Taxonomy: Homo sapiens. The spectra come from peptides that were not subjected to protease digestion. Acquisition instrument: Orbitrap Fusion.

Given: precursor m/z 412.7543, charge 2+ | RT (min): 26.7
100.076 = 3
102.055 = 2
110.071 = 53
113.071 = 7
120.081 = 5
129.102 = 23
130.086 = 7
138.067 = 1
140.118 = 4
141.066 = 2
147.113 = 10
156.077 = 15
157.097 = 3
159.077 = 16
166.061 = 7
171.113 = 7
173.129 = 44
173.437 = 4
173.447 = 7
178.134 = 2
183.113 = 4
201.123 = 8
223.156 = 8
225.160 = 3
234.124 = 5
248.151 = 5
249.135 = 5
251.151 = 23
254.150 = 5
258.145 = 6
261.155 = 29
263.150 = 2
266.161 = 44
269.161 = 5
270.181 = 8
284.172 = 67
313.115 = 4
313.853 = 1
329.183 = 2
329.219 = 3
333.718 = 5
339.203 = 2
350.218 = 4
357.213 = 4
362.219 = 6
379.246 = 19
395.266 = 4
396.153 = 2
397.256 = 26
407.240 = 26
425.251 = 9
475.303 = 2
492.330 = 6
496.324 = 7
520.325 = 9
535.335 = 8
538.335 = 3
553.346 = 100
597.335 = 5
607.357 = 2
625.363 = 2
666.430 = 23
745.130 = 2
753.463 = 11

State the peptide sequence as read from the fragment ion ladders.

The precursor at m/z 412.7543, charge 2+, has a neutral mass of 823.494 Da.

y ladder as read from the C-terminus, with water plus a proton (19.018) as the base:
y1 147.113: +128.095 = K
y2 284.172: +137.059 = H
y3 397.256: +113.084 = L/I
y4 496.324: +99.068 = V
y5 553.346: +57.022 = G
y6 666.430: +113.084 = L/I
y7 753.463: +87.033 = S
From the end of the y ladder to the whole peptide (MH+): 71.04 = A

b-ion ladder, read starting at the N-terminus, from a single proton (1.007):
b2 159.077: +158.070 = a gap, perhaps A + S, or G + T
b4 329.183: +170.106 = a gap, perhaps A + V, or G + L/I

Match: ASLGVIHK, calculated mass 823.492 Da. The mass differences alone cannot distinguish L from I.

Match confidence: 99%
Fragment assignments: 147.113 (y1), 284.172 (y2), 397.256 (y3), 496.324 (y4), 553.346 (y5), 666.430 (y6), 333.718 (y6++), 753.463 (y7), 159.077 (b2), 329.183 (b4), 129.102 (y1-H2O), 130.086 (y1-NH3), 266.161 (y2-H2O), 379.246 (y3-H2O), 141.066 (b2-H2O), 254.150 (b3-H2O), 157.097 (internal GV), 171.113 (internal LG), 173.129 (internal SL-CO), 183.113 (internal SL-H2O), 201.123 (internal SL), 223.156 (internal IH-CO), 251.151 (internal IH), 258.145 (internal SLG), 270.181 (internal LGV), 350.218 (internal VIH), 357.213 (internal SLGV), 407.240 (internal GVIH), 110.071 (immonium H)